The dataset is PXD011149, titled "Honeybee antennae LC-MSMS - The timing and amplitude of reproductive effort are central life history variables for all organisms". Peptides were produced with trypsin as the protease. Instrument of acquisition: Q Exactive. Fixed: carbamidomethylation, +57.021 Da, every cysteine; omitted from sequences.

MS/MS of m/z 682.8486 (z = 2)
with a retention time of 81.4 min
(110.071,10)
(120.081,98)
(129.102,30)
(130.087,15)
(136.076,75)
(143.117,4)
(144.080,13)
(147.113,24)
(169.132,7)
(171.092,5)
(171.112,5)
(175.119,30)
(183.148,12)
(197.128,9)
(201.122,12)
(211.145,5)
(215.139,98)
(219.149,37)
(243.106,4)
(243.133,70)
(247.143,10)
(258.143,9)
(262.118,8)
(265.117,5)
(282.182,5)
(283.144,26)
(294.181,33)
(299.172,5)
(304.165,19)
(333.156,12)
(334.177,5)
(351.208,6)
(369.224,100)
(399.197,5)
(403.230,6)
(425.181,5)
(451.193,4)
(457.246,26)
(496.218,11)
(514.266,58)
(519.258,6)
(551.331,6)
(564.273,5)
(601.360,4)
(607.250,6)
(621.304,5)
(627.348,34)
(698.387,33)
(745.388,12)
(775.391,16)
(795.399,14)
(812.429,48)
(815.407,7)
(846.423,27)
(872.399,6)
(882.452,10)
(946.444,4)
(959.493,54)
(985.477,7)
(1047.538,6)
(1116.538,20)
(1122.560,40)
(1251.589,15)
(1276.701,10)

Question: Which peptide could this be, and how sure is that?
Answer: IEYFNALGYFK
Match probability: 99%

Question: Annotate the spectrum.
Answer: {"y1": 147.113, "y2": 294.181, "y3": 457.246, "y4": 514.266, "y5": 627.348, "y6": 698.387, "y7": 812.429, "y8": 959.493, "y9": 1122.560, "b2": 243.133, "y1-H2O": 129.102, "y1-NH3": 130.087, "y7-NH3": 795.399, "a2": 215.139, "int(LG-CO)": 143.117, "int(LG)": 171.112, "int(FN)": 262.118, "int(NAL)": 299.172, "int(FNA)": 333.156, "int(LGY)": 334.177, "int(YFN)": 425.181, "int(YFNA)": 496.218, "imm(F)": 120.081, "imm(Y)": 136.076}

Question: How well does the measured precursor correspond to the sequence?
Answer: The calculated m/z comes out at 682.8479, for an error of +1.0 ppm.